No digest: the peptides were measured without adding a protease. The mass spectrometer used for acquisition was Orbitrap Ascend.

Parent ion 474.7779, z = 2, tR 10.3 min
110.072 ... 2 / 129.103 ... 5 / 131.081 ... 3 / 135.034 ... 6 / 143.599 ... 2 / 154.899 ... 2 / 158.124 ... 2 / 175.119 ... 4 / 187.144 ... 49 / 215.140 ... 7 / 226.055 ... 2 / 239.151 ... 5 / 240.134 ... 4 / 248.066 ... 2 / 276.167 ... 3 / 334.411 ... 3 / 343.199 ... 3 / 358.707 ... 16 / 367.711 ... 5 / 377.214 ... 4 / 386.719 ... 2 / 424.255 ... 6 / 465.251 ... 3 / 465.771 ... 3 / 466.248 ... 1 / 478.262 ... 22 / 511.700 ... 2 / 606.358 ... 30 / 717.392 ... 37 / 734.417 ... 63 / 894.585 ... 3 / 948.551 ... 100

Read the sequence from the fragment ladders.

The uncharged mass of the precursor at m/z 474.7779 (2+) is 947.541 Da.

The y series is read from the C-terminus and starts from water plus a proton (19.018):
y1 175.119: +156.101 = R
y2 276.167: +101.048 = T
y3 377.214: +101.047 = T
y4 478.262: +101.048 = T
y5 606.358: +128.096 = K
y6 734.417: +128.059 = Q
How far from the last y ion to MH+? 214.13 = maybe L/I + T; order not shown

b ions, from the N-terminus, starting at a proton (1.007):
b2 215.140: +214.133 = maybe L/I + T; order not shown
b3 343.199: +128.059 = Q

The steps fix {214.133}QKTTTR, where a mass stands for residues that they leave open.

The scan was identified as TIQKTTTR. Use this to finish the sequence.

214.133 = TI (calculated 214.132)
Total: 947.540 Da calculated, 947.541 Da from the precursor.

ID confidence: 0.99
Fragment ions: 175.119 = y1, 276.167 = y2, 377.214 = y3, 478.262 = y4, 606.358 = y5, 734.417 = y6, 367.711 = y6^2+, 424.255 = y7^2+, 215.140 = b2, 343.199 = b3, 717.392 = y6-NH3, 358.707 = y6-H2O^2+, 187.144 = a2, 465.771 = precursor-H2O^2+, 948.551 = precursor